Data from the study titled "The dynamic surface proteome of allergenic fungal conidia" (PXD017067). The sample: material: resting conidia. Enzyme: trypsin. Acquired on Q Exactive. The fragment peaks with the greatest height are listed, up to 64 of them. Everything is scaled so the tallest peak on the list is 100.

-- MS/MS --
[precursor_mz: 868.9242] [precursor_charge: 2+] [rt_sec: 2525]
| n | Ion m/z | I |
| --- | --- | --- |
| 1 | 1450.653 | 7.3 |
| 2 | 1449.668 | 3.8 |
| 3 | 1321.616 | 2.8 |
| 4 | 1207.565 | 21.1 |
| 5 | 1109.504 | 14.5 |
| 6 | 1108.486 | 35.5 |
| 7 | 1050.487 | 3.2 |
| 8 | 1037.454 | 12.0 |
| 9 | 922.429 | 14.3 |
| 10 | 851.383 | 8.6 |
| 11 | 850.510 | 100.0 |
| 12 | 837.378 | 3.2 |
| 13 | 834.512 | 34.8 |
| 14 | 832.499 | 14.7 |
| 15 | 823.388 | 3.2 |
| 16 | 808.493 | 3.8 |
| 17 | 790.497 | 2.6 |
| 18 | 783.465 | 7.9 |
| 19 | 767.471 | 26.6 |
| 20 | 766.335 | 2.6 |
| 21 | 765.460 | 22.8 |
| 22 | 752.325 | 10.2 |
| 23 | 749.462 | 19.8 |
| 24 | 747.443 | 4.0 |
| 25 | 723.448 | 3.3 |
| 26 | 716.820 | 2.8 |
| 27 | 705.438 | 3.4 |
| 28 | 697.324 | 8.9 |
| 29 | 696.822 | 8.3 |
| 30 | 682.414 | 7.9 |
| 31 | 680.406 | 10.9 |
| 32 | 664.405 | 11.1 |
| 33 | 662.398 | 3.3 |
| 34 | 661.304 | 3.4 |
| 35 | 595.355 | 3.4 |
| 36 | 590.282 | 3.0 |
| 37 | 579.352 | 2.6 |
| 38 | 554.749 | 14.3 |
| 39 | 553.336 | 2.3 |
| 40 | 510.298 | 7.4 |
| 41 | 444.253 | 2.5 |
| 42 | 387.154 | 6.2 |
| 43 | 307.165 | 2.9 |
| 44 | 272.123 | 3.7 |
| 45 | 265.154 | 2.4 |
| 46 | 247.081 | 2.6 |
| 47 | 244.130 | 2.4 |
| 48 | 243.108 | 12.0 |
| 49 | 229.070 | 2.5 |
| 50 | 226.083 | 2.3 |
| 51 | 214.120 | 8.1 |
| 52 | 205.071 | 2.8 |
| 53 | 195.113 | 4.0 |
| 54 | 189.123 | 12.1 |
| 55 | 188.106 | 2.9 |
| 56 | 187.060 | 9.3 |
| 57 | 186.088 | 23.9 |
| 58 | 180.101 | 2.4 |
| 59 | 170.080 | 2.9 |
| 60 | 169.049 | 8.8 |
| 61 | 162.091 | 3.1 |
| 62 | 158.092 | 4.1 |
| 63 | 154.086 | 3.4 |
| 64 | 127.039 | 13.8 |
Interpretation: DGVDVEHVADAVNAGVLG
Match probability: 0.99
Chemical formula: C73H117N21O28 | Monoisotopic mass: 1735.8377 Da | Explained intensity: 30% | Source protein: Uncharacterized protein (AFUA_4G09310, Q4WPH8) | Measured neutral mass: 1735.834 Da | Cleavage: one end was not made by the enzyme
Labelled peaks:
m/z 189.123: y2
m/z 243.108: NAG internal
m/z 244.130: a3
m/z 272.123: b3
m/z 387.154: b4
m/z 554.749: b11^2
m/z 661.304: b13^2
m/z 696.822: b14^2
m/z 697.324: b14^2 M+1
m/z 716.820: b15-NH3^2
m/z 752.325: b7
m/z 851.383: b8
m/z 922.429: b9
m/z 1037.454: b10
m/z 1108.486: b11
m/z 1207.565: b12
m/z 1321.616: b13
m/z 1449.668: b15